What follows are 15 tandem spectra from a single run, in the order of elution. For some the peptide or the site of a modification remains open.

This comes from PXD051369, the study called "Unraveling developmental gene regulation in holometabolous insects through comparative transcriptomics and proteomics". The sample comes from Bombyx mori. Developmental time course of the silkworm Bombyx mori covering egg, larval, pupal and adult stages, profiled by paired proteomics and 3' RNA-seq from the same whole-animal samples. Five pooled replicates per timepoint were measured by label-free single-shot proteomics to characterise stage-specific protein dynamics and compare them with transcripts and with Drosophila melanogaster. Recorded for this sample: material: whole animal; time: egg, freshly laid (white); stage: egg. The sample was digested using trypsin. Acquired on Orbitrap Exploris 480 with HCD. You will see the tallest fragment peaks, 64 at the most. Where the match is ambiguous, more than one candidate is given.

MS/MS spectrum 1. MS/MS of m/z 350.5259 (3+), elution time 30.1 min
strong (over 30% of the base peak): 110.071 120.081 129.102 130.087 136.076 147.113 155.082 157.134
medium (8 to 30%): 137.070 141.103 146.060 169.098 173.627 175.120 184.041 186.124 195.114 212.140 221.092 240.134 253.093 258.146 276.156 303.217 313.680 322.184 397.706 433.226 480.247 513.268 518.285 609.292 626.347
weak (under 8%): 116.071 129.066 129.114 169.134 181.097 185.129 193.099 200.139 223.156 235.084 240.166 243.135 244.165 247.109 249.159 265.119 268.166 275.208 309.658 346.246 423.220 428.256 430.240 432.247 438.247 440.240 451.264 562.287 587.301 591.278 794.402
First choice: AIAK[Carbamidomethyl]EGFEK 75%
Neutral mass: 1048.556 Da
Marked peaks: 129.102 [y1-18]; 157.134 [a2]; 147.113 [y1]; 130.087 [y1-17]; 120.081 [Imm-F]; 609.292 [y5]; 258.146 [y2-18]; 276.156 [y2]; 480.247 [y4]; 212.140 [b4-18^2]; 433.226 [y7^2]; 397.706 [y6^2]; 185.129 [b2]; 591.278 [y5-18]; 423.220 [y3]; 794.402 [y6]

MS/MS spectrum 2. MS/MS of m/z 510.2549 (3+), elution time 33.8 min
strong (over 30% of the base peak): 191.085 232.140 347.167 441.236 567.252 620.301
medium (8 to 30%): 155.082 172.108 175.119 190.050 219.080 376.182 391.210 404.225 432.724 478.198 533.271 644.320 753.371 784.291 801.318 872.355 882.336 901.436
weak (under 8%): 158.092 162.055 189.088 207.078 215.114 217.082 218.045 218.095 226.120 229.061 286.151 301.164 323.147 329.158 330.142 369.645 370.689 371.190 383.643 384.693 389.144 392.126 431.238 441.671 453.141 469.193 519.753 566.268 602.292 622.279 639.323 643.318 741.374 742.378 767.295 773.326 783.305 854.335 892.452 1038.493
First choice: KNTFHD[Dehydrated]AISETQR 85%
Mods: dehydration on D6; Bond coverage: 6 of 12; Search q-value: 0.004; Neutral mass: 1527.743 Da
Marked peaks: 620.301 [y5]; 175.119 [y1]; 404.225 [y3]; 533.271 [y4]; 901.436 [y8]; 158.092 [y1-17]; 602.292 [y5-18]; 286.151 [y2-17]; 519.753 [y9^2]; 226.120 [b2-17]; 1038.493 [y9]

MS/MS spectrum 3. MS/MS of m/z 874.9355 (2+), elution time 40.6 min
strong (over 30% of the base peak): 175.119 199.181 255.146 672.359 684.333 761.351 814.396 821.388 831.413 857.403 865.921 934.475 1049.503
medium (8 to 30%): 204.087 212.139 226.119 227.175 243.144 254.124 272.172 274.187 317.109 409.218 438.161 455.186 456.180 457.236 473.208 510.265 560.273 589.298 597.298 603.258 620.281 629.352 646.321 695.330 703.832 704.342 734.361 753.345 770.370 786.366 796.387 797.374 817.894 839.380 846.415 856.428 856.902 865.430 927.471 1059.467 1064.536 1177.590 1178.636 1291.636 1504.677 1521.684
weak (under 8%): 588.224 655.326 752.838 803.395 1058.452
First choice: LIDDNKDLHSSTYAR with an M+1 precursor 99%
Mods: none; Bond coverage: 13 of 14; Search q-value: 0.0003; Neutral mass: 1747.856 Da (M+1 peak)
Marked peaks: 821.388 [y7]; 1049.503 [y9]; 684.333 [y6]; 934.475 [y8]; 199.181 [a2]; 761.351 [y13^2]; 814.396 [b7]; 175.119 [y1]; 865.921 [prec-17^2]; 1521.684 [y13]; 646.321 [y11^2]; 703.832 [y12^2]; 1177.590 [y10]; 597.298 [y5]; 865.430 [prec-18^2]; 227.175 [b2]; 927.471 [b8]; 695.330 [y12-17^2]; 817.894 [y14^2]; 1064.536 [b9]; 1291.636 [y11]; 796.387 [b7-18]; 589.298 [y10^2]; 510.265 [y4]; 457.236 [b4]; 797.374 [b7-17]; 753.345 [y13-17^2 iso1]; 409.218 [y3]; 243.144 [internal NK]; 1504.677 [y13-17]; 752.838 [y13-17^2]

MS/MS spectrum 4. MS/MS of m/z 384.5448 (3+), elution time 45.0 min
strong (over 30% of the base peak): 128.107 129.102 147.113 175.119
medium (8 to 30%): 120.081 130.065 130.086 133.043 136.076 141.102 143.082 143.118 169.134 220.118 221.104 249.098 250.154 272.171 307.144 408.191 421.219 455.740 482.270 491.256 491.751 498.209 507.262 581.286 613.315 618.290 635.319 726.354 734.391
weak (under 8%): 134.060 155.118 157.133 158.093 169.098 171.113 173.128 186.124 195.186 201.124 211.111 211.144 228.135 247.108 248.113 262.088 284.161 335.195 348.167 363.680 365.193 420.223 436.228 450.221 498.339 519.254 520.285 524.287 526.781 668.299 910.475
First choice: VAAAIDH[Carbamidomethyl]LER 60%; else VAAAID[Carbamidomethyl]HLER 10%; else VAAAIDHLE[Carbamidomethyl]R 5%
Neutral mass: 1150.613 Da
Marked peaks under the best match: 175.119 [y1]; 491.256 [y8^2]; 143.118 [a2]; 726.354 [y5]; 455.740 [y7^2]; 420.223 [y6^2]; 363.680 [y5^2]; 171.113 [b2]; 526.781 [y9^2]; 158.093 [y1-17]; 910.475 [y7]

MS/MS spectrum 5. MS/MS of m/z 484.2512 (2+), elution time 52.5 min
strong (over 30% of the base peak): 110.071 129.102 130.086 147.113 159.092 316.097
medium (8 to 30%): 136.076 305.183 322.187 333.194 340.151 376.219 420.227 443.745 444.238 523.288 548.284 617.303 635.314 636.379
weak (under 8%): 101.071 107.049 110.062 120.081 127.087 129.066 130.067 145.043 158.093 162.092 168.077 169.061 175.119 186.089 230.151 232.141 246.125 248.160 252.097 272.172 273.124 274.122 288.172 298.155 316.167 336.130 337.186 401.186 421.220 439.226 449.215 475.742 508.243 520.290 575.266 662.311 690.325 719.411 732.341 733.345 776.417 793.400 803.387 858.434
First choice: HTD[Dehydrated]LVSWK 50%; else HT[Dehydrated]DLVSWK 35%
Neutral mass: 966.488 Da
Marked peaks under the best match: 110.071 [Imm-H]; 147.113 [y1]; 129.102 [y1-18]; 159.092 [Imm-W]; 130.086 [y1-17]; 617.303 [b6-18]; 635.314 [b6]; 420.227 [y3]; 548.284 [b5]; 333.194 [y2]; 449.215 [b4]; 520.290 [a5]; 336.130 [b3]; 475.742 [prec-17^2]; 421.220 [a4]; 316.167 [y2-17]; 803.387 [b7-18]

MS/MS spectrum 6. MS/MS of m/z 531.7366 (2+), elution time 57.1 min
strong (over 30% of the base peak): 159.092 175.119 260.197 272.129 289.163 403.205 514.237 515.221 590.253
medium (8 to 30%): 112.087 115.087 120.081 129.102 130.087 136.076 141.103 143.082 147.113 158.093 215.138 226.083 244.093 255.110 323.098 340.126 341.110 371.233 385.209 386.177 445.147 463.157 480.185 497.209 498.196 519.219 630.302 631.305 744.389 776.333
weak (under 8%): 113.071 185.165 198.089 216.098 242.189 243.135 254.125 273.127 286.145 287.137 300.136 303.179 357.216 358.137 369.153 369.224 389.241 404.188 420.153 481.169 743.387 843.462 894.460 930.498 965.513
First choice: DGLWADDNR with an M+1 precursor 99%
Mods: none; Bond coverage: 6 of 8; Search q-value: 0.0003; Neutral mass: 1061.459 Da (M+1 peak)
Marked peaks: 175.119 [y1]; 289.163 [y2]; 159.092 [Imm-W]; 590.253 [y5]; 776.333 [y6]; 158.093 [y1-17]; 386.177 [y3-18]; 112.087 [Imm-R-17]; 519.219 [y4]; 404.188 [y3]

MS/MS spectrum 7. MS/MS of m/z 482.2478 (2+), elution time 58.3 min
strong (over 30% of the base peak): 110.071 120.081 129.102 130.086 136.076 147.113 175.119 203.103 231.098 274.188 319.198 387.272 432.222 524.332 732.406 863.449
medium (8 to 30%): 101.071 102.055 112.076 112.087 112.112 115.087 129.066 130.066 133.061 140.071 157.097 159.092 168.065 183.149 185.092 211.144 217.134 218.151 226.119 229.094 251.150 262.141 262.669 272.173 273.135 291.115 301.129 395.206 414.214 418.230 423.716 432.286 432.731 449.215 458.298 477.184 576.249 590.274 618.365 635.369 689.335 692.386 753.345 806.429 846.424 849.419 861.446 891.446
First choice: TENWLTAK with an M+1 precursor 90%
Mods: none; Bond coverage: 7 of 7; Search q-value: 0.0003; Neutral mass: 962.481 Da (M+1 peak)
Marked peaks: 203.103 [a2]; 129.102 [y1-18]; 147.113 [y1]; 319.198 [y3]; 231.098 [b2]; 732.406 [y6]; 130.086 [y1-17]; 159.092 [Imm-W]; 102.055 [Imm-E]; 618.365 [y5]; 218.151 [y2]; 432.286 [y4]; 414.214 [internal NWL]; 861.446 [y7]

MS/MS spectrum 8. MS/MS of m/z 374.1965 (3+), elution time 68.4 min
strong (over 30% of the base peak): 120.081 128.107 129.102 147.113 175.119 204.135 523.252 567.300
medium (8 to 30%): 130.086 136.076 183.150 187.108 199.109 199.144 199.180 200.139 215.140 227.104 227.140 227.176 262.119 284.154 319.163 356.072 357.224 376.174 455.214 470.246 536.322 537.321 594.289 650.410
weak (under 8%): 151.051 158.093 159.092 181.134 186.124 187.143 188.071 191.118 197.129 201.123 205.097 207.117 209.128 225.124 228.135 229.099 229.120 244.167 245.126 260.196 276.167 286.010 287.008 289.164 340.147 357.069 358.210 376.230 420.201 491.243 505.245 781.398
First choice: PEIDVPGHTR 99%
Mods: none; Bond coverage: 8 of 9; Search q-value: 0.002; Neutral mass: 1119.568 Da
Marked peaks: 175.119 [y1]; 567.300 [y5]; 284.154 [y5^2]; 470.246 [y4]; 455.214 [b4]; 227.104 [b2]; 199.109 [a2]; 158.093 [y1-17]; 207.117 [y3^2]; 781.398 [y7]; 276.167 [y2]

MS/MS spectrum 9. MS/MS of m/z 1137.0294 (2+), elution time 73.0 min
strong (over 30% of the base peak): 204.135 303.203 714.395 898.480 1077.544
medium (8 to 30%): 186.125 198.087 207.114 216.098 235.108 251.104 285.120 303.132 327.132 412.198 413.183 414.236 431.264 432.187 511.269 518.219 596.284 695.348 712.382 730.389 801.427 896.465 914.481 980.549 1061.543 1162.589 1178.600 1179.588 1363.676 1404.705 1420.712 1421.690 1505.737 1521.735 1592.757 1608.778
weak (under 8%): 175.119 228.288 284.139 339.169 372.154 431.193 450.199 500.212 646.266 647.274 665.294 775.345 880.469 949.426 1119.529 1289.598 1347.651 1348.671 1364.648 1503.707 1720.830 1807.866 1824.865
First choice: FSSQSQSTGGQTYP[Oxidation]SPWQVGK 35%; else FSSQSQSTGGQTYPSPW[Oxidation]QVGK 5%
Neutral mass: 2272.044 Da
Marked peaks under the best match: 714.395 [y6]; 204.135 [y2]; 303.203 [y3]; 1077.544 [y9]; 216.098 [internal SQ]; 412.198 [internal PWQ]; 1608.778 [y15]; 431.264 [y4]; 914.481 [y8]; 1420.712 [y13]; 1178.600 [y10]; 1521.735 [y14]; 235.108 [b2]; 285.120 [internal SSQ-18]; 511.269 [internal PWQV]; 896.465 [y8-18]; 801.427 [y7]; 303.132 [internal SSQ]; 1363.676 [y12]; 186.125 [y2-18]; 432.187 [b4-18]; 414.236 [y4-17]; 198.087 [internal SQ-18]; 207.114 [a2]; 1289.598 [y11-17]; 665.294 [b6]; 284.139 [internal PW]; 647.274 [b6-18]; 450.199 [b4]; 1503.707 [y14-18]; 431.193 [internal SQSQ]

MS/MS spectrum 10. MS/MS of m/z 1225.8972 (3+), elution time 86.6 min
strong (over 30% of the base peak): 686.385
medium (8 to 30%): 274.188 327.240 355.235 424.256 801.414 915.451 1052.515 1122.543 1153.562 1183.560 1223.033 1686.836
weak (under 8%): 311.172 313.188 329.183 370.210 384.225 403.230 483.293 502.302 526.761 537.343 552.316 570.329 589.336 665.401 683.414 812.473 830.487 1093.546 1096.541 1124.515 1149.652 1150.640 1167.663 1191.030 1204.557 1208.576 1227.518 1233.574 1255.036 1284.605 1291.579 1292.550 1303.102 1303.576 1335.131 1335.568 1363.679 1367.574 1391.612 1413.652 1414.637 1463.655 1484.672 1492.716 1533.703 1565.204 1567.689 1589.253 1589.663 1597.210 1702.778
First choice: VAAIQSIFISHPTGEM[Dioxidation]MQAM[Oxidation]AEMTHNDPSVEVR 35%; else VAAIQSIFISHPTGEMM[Dioxidation]QAM[Oxidation]AEMTHNDPSVEVR 35%; else VAAIQSIFISHPTGEM[Dioxidation]M[Oxidation]QAMAEMTHNDPSVEVR 15%
Neutral mass: 3674.670 Da
Marked peaks under the best match: 686.385 [y6]; 274.188 [y2]; 327.240 [a4]; 355.235 [b4]; 915.451 [y8]; 1052.515 [y9]; 1153.562 [y10]; 1223.033 [y22-64^2]; 801.414 [y7]; 552.316 [b6-18]; 570.329 [b6]; 403.230 [y3]; 1303.576 [b24-18^2]; 526.761 [y9^2]; 1284.605 [y11]; 483.293 [b5]; 311.172 [internal IQS-18]; 830.487 [b8]; 1149.652 [b11-18]; 1255.036 [y22^2]; 665.401 [b7-18]; 683.414 [b7]; 384.225 [internal AAIQ]; 1484.672 [y13]; 1167.663 [b11]; 313.188 [internal AIQ]; 1413.652 [y12]; 1565.204 [y28-64^2]; 329.183 [internal IQS]; 589.336 [y5]; 502.302 [y4]; 1150.640 [b11-17]; 1597.210 [y28^2]; 1702.778 [y15]; 812.473 [b8-18]

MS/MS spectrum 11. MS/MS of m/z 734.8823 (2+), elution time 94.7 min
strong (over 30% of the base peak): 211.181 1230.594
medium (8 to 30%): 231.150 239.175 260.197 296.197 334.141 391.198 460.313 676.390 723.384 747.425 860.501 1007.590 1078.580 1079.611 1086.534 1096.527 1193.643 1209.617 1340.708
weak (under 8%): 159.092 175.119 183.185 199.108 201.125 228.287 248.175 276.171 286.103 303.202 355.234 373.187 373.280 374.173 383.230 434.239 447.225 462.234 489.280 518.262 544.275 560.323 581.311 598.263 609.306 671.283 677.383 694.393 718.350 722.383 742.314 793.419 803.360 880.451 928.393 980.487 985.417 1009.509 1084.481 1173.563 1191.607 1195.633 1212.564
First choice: [Delta:H(2)C(2)]-VIGSPEHYAWGVK 80%
Neutral mass: 1467.750 Da
Marked peaks: 211.181 [a2]; 1230.594 [y11]; 239.175 [b2]; 1086.534 [y9]; 296.197 [b3]; 723.384 [y6]; 560.323 [y5]; 159.092 [Imm-W]; 489.280 [y4]; 383.230 [b4]; 303.202 [y3]; 598.263 [internal PEHYA]; 1173.563 [y10]; 980.487 [b9]; 355.234 [a4]

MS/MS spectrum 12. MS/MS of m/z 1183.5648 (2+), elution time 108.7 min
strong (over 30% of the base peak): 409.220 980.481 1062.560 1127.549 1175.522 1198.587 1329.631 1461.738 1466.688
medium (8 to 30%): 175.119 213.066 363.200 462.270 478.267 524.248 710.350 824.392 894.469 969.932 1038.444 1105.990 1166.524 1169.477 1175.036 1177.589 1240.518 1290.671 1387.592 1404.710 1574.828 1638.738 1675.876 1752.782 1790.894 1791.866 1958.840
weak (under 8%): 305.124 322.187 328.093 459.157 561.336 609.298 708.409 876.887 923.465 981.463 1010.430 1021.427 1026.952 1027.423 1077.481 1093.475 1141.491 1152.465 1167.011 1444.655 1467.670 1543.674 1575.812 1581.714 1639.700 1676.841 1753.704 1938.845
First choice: NW[Trp->Kynurenin]GDVDTLGNLDPAGEFVVSTR 85%
Mods: oxidation to kynurenine on W2; Bond coverage: 15 of 21; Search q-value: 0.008; Neutral mass: 2365.115 Da
Marked peaks: 1062.560 [y10]; 1461.738 [y14]; 175.119 [y1]; 1177.589 [y11]; 363.200 [y3]; 1790.894 [y17]; 1574.828 [y15]; 1290.671 [y12]; 462.270 [y4]; 1675.876 [y16]; 1404.710 [y13]; 894.469 [y8]; 708.409 [y6]; 305.124 [b2]; 561.336 [y5]

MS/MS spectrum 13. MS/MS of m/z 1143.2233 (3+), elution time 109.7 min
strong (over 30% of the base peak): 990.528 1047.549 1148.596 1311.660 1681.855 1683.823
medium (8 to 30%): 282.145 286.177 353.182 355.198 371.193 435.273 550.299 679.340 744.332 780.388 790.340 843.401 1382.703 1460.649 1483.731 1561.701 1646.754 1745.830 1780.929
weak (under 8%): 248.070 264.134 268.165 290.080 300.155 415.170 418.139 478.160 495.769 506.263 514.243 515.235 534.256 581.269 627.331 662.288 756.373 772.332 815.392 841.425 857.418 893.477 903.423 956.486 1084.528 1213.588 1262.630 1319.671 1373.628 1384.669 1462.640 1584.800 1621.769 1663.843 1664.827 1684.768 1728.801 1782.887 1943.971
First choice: ALTSC[Carbamidomethyl]EQLSELNHYVPTTAYTGPLTEDFLR with an M+1 precursor 99%
Mods: carbamidomethylation on C5; Bond coverage: 20 of 29; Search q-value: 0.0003; Neutral mass: 3426.648 Da (M+1 peak)
Marked peaks: 1681.855 [y15]; 1047.549 [y9]; 1148.596 [y10]; 1311.660 [y11]; 990.528 [y8]; 1745.830 [b15]; 435.273 [y3]; 1483.731 [y13]; 282.145 [internal PTT-18]; 1382.703 [y12]; 286.177 [b3]; 780.388 [y6]; 371.193 [internal EQL]; 1780.929 [y16]; 1646.754 [b14]; 1561.701 [b28-17^2]; 355.198 [b4-18]; 353.182 [internal EQL-18]; 550.299 [y4]; 679.340 [y5]; 790.340 [b7]; 1943.971 [y17]; 268.165 [b3-18]; 1584.800 [y14]; 841.425 [y15^2]; 1664.827 [y15-17]; 418.139 [internal C[Carbamidomethyl]EQ]; 1663.843 [y15-18]; 1262.630 [y22^2]; 903.423 [b8]; 495.769 [y8^2]; 300.155 [internal PTT]; 534.256 [internal PTTAY]; 415.170 [internal NHY]; 514.243 [internal NHYV]; 1621.769 [y28^2]; 290.080 [internal C[Carbamidomethyl]E]; 772.332 [b7-18]; 1728.801 [b15-17]; 248.070 [internal SC[Carbamidomethyl]]; 478.160 [internal TSC[Carbamidomethyl]E]; 893.477 [y7]; 662.288 [b6]; 515.235 [b5-18]

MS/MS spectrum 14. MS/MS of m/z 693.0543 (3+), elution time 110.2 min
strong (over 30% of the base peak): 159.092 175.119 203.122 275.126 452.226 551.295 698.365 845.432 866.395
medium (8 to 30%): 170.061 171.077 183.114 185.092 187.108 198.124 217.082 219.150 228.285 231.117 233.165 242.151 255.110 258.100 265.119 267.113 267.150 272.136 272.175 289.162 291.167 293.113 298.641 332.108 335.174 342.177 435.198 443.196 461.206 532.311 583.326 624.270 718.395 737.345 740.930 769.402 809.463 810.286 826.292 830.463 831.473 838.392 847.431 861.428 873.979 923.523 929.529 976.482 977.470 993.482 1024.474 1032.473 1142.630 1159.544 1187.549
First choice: MVVEHEILDLLGLGERPR with an M+1 precursor 65%
Neutral mass: 2076.141 Da (M+1 peak)
Marked peaks: 175.119 [y1]; 203.122 [a2]; 231.117 [b2]; 923.523 [y16^2]; 740.930 [y13^2]; 809.463 [y14^2]; 873.979 [y15^2]; 272.175 [y2]; 298.641 [b5^2]

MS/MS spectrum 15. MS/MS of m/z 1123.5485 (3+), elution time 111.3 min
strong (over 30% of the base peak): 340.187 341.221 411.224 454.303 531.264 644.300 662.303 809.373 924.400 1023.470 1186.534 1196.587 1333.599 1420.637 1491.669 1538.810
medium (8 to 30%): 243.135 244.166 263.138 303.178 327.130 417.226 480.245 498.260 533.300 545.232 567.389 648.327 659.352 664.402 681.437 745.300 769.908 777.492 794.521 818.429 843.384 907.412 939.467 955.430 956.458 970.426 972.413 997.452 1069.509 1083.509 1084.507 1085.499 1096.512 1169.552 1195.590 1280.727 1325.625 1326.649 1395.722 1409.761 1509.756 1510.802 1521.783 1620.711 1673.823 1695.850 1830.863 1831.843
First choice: IAK[Formyl]LLNIKNDEEEPLEASFYVDFMNNQR 75%; else [Formyl]-IAKLLNIKNDEEEPLEASFYVDFMNNQR 10%
Neutral mass: 3367.624 Da
Marked peaks under the best match: 1186.534 [y9]; 924.400 [y7]; 341.221 [b3]; 1023.470 [y8]; 809.373 [y6]; 1420.637 [y11]; 340.187 [internal EPL]; 1538.810 [b13]; 1333.599 [y10]; 1491.669 [y12]; 454.303 [b4]; 531.264 [y4]; 662.303 [y5]; 411.224 [internal PLEA]; 794.521 [b7]; 1620.711 [y13]; 681.437 [b6]; 567.389 [b5]; 1409.761 [b12]; 1830.863 [y15]; 417.226 [y3]; 1521.783 [b13-17]; 243.135 [internal LE]; 263.138 [internal YV]; 769.908 [b13^2]; 303.178 [y2]; 1280.727 [b11]; 498.260 [internal PLEAS]; 664.402 [b6-17]; 777.492 [b7-17]; 818.429 [b14^2]; 907.412 [y15-17^2]